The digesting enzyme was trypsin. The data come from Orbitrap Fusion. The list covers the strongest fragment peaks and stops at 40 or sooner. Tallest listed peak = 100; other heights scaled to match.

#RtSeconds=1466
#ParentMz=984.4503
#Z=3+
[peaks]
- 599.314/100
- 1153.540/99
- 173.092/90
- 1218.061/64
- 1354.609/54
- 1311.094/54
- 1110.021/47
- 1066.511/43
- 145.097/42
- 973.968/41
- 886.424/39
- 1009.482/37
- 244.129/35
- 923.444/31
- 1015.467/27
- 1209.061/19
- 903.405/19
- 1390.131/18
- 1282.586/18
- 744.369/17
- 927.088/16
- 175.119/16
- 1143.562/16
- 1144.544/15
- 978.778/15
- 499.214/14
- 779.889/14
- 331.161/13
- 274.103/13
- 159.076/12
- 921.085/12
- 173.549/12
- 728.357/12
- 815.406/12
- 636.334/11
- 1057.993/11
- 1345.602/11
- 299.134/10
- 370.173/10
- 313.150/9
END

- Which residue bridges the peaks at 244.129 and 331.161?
  The match is serine (S): gap 87.032, residue mass 87.032.

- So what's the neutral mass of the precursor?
  2950.329 Da, where the mass equals 3 times (m/z − 1.00728).

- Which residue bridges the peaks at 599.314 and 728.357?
  The observed gap, 129.043, agrees with the residue mass of glutamate (E), 129.043.

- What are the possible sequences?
  TAASGEESSNATSEAASEKKEGTEPPTER, almost certain, 99%

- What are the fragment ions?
  599.314 y5 | 1153.540 y22++ | 173.092 b2 | 1218.061 y23++ | 1354.609 y26++ | 1311.094 y25++ | 1110.021 y21++ | 1066.511 y20++ | 145.097 a2 | 973.968 y18++ | 886.424 y8 | 1009.482 y19++ | 244.129 b3 | 923.444 y17++ | 1015.467 y9 | 1209.061 y23-H2O++ | 903.405 y26+++ | 1390.131 y27++ | 1282.586 y24++ | 744.369 y13++ | 927.088 y27+++ | 175.119 y1 | 1143.562 y10 | 1144.544 y22-H2O++ | 978.778 prec-NH3+++ | 499.214 b6-H2O | 779.889 y14++ | 331.161 b4 | 274.103 internal-SGE | 159.076 internal-AS | 728.357 y6 | 815.406 y15++ | 636.334 y11++ | 1057.993 y20-NH3++ | 1345.602 y26-H2O++ | 370.173 b5-H2O | 313.150 b4-H2O